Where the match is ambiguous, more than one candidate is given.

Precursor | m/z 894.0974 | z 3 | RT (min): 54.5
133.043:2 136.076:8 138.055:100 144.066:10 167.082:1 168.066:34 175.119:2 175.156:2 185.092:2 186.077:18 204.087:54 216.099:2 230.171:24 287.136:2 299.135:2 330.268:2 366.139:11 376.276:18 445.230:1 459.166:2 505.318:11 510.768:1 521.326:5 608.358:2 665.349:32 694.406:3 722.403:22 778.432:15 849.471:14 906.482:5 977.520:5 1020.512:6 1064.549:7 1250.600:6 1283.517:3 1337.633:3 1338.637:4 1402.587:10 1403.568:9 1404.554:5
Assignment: K(tmt)YSNPSNC(cam)YSGESQAIC(cam)EK(tmt)
Reliability: 95%
Modifications: a TMT 6/10/11-plex tag on K1, carbamidomethylation on C8, carbamidomethylation on C17 and a TMT 6/10/11-plex tag on K19; Monoisotopic mass: 2679.2674 Da; Mass error: +1.1 ppm; Matched intensity: 43%; Protein: Alpha-2-macroglobulin (A2M, A0ABI7YCN6); Location: 260-278; Observed mass: 2679.270 Da; Residues the ladder does not order: K1-Y2, P5-S6, C8-Y9, G11-E12
Peak annotations: 665.349 is y3, 230.171 is whole tag, 722.403 is b4, 376.276 is y1, 778.432 is y4, 849.471 is y5, 505.318 is y2, 136.076 is imm(Y), 1064.549 is y7, 1250.600 is y9, 1020.512 is b7, 977.520 is y6, 521.326 is b2, 906.482 is b6, 1338.637 is y10 M+1, 694.406 is a4, 1337.633 is y10, 287.136 is int. SQA, 299.135 is int. SNP, 133.043 is imm(C(cam)), 459.166 is int. PSNC(cam), 330.268 is a1, 608.358 is b3, 445.230 is b6-NH3^2, 510.768 is b7^2

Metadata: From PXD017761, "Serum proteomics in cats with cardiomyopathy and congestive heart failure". The material is from Felis catus. Protein digestion was performed with trypsin. Which instrument? Q Exactive.